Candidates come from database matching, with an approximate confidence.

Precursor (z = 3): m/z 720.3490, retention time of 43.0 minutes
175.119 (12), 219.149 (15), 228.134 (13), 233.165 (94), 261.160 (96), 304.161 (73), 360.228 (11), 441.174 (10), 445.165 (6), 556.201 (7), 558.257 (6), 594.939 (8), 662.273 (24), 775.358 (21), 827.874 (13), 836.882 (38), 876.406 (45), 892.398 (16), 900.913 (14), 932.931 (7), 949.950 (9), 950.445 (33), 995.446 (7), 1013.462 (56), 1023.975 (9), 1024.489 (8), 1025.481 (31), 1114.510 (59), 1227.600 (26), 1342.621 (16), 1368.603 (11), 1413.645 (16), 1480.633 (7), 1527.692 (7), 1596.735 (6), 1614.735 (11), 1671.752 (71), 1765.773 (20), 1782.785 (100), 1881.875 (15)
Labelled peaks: 175.119 is y1; 304.161 is y2; 662.273 is y5; 775.358 is y6; 876.406 is y7; 1013.462 is y8; 1114.510 is y9; 1227.600 is y10; 1342.621 is y11; 1527.692 is y13; 1614.735 is y14; 1671.752 is y15; 949.950 is y17^2; 261.160 is b2; 360.228 is b3; 995.446 is y8-18; 1596.735 is y14-18; 827.874 is y15-17^2; 1782.785 is y16-17; 233.165 is a2; 228.134 is int. VQ
Best match: IFVQGSNAN(+0.98)ITHTINEDER, 95%
Modifications: deamidation on N9 | Precursor error: -1.8 ppm | Bond coverage: 14 of 18 | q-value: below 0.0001 | Protein's organism: Sordaria macrospora | Precursor neutral mass: 2158.025 Da | Order taken from the database: I1-F2, N7-A8, N15-D17

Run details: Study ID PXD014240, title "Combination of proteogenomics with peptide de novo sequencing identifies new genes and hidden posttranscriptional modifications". The sample material stems from Sordaria macrospora. Sample conditions: strain: R19027 (wild type); genotype: wild type; genome: PRJNA391581; material: mycelium; time: 7 days; medium: BMM liquid medium; method: trypsin digestion, pH 8. For digestion, trypsin was used.